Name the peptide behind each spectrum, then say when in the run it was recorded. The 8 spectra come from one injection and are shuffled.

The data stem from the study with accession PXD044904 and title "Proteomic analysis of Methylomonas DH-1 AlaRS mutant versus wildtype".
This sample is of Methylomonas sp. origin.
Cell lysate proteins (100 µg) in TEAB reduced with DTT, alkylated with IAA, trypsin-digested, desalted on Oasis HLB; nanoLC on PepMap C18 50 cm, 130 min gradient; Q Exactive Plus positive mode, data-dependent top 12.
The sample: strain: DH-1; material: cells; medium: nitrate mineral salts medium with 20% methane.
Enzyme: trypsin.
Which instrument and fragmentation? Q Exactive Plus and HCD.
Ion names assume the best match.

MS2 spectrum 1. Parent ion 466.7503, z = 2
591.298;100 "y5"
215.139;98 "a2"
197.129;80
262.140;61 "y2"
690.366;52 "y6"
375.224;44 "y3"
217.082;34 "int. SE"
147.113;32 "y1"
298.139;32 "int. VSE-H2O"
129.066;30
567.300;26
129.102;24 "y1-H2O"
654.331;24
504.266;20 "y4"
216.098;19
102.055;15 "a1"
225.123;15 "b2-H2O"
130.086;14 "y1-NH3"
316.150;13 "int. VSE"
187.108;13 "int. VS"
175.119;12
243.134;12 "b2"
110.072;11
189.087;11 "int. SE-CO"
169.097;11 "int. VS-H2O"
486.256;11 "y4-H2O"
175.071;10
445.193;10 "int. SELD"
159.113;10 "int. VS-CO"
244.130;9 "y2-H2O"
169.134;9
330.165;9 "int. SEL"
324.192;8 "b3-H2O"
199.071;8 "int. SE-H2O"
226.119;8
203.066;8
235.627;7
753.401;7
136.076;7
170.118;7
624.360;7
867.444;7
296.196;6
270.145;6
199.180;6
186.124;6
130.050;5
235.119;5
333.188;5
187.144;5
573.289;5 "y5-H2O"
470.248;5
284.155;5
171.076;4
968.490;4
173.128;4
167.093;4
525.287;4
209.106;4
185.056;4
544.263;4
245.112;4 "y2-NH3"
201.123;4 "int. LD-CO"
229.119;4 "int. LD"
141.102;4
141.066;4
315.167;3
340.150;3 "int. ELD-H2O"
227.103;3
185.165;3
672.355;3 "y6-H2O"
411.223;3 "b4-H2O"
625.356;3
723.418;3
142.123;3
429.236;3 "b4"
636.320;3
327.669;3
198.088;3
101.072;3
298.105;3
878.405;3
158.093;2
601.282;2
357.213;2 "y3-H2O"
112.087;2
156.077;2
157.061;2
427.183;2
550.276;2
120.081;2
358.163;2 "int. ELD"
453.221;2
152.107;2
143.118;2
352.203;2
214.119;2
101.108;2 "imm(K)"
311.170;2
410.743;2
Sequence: EIVSELDK - 99%
RT (min): 19.2

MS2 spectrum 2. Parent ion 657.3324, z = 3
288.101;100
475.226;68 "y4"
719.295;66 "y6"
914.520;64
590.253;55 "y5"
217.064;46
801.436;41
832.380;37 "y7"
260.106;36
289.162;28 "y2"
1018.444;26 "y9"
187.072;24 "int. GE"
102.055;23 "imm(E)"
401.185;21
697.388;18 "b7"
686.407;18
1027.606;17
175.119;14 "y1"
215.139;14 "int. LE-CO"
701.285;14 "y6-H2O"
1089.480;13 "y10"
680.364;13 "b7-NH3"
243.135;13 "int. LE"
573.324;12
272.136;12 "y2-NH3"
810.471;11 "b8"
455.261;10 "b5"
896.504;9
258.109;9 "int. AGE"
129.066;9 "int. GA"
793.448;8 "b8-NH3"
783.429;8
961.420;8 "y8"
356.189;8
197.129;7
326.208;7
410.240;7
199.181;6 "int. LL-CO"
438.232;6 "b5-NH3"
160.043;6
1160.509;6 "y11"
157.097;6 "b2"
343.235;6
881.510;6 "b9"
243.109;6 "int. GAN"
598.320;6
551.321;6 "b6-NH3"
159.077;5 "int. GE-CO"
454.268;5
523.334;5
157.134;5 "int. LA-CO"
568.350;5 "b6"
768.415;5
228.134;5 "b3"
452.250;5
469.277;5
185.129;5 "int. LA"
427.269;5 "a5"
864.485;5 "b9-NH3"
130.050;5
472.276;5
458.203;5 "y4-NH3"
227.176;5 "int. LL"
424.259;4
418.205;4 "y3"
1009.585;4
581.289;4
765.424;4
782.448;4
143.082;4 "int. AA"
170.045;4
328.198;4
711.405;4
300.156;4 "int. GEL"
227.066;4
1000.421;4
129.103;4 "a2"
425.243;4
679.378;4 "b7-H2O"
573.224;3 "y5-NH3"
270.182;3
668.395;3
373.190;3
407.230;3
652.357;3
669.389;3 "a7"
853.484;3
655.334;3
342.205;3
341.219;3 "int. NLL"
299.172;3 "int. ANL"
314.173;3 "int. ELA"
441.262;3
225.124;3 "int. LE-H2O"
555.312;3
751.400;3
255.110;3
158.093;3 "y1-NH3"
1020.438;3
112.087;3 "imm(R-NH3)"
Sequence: VGANLLELAAGELEDGENR - 98%
RT (min): 46.9

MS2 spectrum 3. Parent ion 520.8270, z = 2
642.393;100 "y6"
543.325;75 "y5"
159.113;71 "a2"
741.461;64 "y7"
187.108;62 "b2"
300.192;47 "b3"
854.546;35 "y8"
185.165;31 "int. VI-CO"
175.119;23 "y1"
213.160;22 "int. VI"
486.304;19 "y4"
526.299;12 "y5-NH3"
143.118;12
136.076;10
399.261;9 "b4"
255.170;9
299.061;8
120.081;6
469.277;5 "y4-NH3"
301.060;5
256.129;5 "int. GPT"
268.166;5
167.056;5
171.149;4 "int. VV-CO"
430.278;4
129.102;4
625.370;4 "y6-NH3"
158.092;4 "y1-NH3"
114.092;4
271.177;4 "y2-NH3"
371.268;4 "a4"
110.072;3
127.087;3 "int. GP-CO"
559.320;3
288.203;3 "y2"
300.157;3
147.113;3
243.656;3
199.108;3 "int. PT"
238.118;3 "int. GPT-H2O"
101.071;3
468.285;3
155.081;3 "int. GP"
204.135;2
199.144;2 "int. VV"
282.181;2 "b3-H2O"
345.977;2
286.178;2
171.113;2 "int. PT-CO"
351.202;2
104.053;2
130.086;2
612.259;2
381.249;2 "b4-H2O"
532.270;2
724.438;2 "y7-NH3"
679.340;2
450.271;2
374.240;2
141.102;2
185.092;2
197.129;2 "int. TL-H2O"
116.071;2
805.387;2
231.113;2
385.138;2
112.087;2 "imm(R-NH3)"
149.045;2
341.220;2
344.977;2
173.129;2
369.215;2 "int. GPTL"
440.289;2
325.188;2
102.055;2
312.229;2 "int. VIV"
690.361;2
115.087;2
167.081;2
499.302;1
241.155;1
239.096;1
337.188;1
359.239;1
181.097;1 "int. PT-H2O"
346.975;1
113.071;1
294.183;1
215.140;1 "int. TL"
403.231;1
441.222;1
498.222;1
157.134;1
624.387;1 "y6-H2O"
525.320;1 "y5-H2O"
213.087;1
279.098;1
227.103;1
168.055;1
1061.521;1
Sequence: SVIVVGPTLR - 99%
RT (min): 26.9

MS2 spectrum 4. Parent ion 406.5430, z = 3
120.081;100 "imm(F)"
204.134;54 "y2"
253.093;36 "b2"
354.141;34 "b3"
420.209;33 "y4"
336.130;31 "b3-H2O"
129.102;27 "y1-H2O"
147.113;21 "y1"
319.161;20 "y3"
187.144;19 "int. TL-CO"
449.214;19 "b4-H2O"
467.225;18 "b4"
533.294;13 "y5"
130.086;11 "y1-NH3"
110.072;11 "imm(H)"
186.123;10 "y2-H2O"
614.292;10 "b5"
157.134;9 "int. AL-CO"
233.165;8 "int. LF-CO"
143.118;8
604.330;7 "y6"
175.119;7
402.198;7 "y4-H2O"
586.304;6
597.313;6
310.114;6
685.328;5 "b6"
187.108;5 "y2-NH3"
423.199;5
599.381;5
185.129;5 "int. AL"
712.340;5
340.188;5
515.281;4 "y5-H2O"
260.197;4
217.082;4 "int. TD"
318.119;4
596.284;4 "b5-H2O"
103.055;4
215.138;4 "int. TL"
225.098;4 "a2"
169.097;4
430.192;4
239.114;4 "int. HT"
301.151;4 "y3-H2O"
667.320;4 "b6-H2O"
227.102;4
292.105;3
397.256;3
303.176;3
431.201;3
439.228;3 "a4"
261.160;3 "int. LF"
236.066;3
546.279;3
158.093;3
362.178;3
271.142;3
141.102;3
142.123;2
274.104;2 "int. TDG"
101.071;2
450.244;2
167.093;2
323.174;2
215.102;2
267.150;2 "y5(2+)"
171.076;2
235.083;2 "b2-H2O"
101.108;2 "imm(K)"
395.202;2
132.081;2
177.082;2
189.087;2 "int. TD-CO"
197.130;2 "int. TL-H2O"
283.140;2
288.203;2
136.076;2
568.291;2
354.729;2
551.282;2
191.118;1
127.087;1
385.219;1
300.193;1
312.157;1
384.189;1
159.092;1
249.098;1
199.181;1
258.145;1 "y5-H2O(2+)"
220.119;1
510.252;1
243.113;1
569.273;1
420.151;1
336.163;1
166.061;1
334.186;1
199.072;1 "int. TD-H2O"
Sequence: DHTLFALTDGK - 99%
Likely interfering peptide: VDFFGAR/2 at m/z 406.21, with y1 175.12, b2 215.10, y3 303.18, y4 450.24, y5 597.31, y6 712.34
RT (min): 26.2

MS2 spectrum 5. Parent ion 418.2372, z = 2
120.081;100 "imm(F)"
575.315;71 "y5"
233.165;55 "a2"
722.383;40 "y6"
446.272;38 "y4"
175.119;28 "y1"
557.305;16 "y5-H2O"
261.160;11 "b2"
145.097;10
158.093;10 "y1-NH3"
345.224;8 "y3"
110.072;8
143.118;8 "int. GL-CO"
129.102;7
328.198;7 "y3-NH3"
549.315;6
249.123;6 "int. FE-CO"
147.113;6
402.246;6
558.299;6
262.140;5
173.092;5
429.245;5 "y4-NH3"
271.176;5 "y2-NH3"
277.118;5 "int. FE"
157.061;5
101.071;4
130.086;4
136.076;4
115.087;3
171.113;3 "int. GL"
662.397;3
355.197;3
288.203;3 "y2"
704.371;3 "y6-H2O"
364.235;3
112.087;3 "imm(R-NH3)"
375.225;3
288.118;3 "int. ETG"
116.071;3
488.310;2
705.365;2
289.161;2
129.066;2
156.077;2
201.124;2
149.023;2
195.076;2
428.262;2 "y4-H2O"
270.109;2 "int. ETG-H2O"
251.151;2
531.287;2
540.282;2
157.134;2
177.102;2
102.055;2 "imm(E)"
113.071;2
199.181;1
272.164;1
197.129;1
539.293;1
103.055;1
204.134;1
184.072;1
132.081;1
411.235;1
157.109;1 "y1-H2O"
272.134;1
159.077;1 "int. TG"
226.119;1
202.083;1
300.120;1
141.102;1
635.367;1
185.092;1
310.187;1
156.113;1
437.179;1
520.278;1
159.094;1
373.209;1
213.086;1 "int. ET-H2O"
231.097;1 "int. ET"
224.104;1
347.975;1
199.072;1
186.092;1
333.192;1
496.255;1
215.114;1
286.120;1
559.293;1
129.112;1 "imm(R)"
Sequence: LFETGLR - 99%
Likely interfering peptide: TAIFIGGR/2 at m/z 417.75, with b2 173.09, y3 289.16, y4 402.25, y5 549.32, y6 662.40
RT (min): 22.5

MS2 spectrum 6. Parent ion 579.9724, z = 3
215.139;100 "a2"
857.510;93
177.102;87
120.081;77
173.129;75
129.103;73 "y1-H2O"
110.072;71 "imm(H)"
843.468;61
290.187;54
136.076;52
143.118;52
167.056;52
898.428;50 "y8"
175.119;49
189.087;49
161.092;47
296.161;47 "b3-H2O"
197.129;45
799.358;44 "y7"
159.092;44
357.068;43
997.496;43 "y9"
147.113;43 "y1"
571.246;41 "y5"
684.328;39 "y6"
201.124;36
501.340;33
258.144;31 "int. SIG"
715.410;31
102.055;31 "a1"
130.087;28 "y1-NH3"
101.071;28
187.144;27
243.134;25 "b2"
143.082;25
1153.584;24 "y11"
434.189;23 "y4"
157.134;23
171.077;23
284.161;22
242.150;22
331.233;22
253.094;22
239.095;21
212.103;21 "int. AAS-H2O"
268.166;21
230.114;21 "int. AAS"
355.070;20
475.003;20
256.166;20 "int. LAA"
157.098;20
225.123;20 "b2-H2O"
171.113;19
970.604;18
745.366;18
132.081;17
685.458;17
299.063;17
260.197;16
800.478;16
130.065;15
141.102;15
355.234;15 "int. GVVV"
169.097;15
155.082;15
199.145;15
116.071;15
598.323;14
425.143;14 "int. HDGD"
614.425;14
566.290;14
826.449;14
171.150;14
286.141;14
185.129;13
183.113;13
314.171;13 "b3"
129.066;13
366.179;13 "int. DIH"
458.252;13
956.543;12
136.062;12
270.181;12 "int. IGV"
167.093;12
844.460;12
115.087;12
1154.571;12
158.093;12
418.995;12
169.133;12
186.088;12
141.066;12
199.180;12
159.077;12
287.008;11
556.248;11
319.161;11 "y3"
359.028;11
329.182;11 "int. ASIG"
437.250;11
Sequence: ELAASIGVVVDIHDGDK - 99%
RT (min): 35.1

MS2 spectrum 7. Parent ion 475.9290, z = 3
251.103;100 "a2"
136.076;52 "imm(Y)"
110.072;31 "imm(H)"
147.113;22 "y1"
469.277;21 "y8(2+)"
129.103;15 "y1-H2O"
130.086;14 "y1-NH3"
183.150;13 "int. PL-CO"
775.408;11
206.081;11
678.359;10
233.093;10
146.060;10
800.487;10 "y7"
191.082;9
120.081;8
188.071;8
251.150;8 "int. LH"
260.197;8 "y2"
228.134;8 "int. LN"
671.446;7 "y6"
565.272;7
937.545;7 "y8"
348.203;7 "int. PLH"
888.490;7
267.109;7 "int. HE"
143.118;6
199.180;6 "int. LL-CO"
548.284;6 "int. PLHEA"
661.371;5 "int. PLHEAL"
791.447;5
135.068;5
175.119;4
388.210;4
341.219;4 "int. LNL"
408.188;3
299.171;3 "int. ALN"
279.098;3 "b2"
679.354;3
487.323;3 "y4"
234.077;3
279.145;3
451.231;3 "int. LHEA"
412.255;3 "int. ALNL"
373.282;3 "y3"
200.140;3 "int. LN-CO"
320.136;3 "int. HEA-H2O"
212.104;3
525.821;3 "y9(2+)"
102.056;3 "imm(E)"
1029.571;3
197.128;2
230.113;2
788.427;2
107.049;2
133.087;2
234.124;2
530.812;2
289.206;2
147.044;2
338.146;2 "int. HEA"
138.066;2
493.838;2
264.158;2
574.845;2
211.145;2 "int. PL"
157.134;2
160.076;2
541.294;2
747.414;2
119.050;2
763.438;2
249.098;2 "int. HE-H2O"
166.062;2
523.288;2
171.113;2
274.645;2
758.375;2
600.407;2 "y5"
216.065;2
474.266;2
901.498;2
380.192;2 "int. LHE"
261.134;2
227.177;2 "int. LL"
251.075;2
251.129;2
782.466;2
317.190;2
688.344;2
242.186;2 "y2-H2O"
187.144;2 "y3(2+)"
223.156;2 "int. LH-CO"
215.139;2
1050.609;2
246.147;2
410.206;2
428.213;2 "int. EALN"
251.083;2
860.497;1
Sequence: DYPLHEALNLLK - 99%
RT (min): 39.7

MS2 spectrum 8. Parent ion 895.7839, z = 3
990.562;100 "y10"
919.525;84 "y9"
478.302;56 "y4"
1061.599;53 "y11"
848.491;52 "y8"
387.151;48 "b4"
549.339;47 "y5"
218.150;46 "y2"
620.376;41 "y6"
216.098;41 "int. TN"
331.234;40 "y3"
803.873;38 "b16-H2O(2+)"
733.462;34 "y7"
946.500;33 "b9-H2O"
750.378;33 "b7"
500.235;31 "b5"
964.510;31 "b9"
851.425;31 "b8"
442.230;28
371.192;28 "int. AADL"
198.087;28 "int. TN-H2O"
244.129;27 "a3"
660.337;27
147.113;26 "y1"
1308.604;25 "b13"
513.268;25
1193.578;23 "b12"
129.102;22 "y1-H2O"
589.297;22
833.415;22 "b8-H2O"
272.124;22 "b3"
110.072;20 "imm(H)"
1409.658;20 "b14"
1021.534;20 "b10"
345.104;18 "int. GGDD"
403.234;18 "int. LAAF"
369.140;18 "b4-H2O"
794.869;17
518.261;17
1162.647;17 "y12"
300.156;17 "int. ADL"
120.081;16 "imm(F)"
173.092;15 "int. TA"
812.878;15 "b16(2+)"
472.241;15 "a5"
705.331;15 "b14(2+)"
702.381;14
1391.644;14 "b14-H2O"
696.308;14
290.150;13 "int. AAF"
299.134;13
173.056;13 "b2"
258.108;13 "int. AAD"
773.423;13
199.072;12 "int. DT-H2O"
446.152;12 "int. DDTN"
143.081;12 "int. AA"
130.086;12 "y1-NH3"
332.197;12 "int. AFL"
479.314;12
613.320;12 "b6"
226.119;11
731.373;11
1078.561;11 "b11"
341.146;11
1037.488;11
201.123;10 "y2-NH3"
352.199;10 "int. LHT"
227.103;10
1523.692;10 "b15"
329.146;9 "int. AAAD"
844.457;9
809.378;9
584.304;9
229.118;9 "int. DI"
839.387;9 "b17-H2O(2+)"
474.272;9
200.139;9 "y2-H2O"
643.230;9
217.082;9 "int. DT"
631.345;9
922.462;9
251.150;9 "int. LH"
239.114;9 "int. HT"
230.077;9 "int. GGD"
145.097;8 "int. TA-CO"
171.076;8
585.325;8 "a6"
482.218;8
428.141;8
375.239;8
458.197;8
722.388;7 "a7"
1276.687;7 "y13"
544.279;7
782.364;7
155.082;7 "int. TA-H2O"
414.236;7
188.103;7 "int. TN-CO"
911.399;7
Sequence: DGVDILHTIGGDDTNTAAADLAAFLAK - 99%
RT (min): 56.9